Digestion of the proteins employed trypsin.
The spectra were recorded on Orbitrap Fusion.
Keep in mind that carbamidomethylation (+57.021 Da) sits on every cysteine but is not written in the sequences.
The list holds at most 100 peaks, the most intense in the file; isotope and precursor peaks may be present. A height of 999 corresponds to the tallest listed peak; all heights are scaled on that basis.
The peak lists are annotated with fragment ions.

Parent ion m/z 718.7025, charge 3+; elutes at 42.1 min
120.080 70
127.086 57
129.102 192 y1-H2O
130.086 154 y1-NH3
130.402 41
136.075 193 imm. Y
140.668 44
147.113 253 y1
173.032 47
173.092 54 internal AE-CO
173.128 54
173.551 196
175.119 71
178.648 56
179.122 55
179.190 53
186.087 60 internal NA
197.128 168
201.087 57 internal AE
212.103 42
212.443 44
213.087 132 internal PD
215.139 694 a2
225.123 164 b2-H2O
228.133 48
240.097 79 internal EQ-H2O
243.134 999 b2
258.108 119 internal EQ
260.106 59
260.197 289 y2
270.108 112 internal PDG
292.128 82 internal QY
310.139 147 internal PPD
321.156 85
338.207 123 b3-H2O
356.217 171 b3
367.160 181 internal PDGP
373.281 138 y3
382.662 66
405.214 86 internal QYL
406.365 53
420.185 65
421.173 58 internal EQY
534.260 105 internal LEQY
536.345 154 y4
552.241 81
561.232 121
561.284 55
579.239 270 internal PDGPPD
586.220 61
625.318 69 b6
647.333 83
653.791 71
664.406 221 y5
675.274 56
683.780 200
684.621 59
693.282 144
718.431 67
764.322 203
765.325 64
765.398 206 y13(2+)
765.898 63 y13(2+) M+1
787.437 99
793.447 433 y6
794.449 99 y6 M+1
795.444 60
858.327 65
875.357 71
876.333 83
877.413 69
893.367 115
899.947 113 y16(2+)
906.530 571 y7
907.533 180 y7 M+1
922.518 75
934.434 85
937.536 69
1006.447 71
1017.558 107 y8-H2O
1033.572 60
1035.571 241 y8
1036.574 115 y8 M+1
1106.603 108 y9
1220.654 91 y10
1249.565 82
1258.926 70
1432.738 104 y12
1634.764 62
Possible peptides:
* ELLPDGPPDNAELEQYLIK - 99%
PTMs: none
Monoisotopic mass: 2153.0892 Da
Backbone bonds with an ion: 14 of 18
Neutral mass: 2153.086 Da
Residues the ladder does not order: E1-L2, P4-G6, P8-D9